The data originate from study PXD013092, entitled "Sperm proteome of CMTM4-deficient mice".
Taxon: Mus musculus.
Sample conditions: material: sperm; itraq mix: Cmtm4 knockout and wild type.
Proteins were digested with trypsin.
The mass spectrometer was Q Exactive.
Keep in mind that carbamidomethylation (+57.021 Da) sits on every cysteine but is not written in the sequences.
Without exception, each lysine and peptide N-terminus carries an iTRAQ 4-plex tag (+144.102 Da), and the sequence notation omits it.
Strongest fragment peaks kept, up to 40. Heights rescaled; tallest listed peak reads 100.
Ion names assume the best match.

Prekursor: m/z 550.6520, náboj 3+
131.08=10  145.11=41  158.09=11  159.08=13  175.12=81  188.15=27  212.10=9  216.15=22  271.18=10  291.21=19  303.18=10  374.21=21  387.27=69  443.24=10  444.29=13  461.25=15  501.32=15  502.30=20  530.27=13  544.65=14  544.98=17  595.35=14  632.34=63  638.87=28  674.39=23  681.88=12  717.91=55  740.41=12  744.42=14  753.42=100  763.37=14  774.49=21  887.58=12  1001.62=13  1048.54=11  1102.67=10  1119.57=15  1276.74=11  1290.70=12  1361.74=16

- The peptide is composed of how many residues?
  Length: 13 residues.

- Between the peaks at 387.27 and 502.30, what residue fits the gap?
  Between the peaks lies a gap of 115.03, matching aspartate (D), for which the residue mass is 115.03.

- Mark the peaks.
  y1 175.12
y3 387.27
y4 502.30
y5 774.49
y6 887.58
y6++ 444.29
y7 1001.62
y7++ 501.32
y8 1102.67
y9++ 595.35
y10 1276.74
y10++ 638.87
y11++ 674.39
y12++ 717.91
b1 216.15
b2 303.18
b3 374.21
b4 461.25
b7 763.37
b10++ 632.34
b11++ 681.88
y1-NH3 158.09
y2-NH3 271.18
b4-H2O 443.24
b5-H2O 530.27
a1 188.15
precursor-H2O+++ 544.65
precursor-NH3+++ 544.98
internal SA-CO 131.08
internal SA 159.08
intact tag 145.11

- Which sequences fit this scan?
  - ASASSTNLKDVLR: firm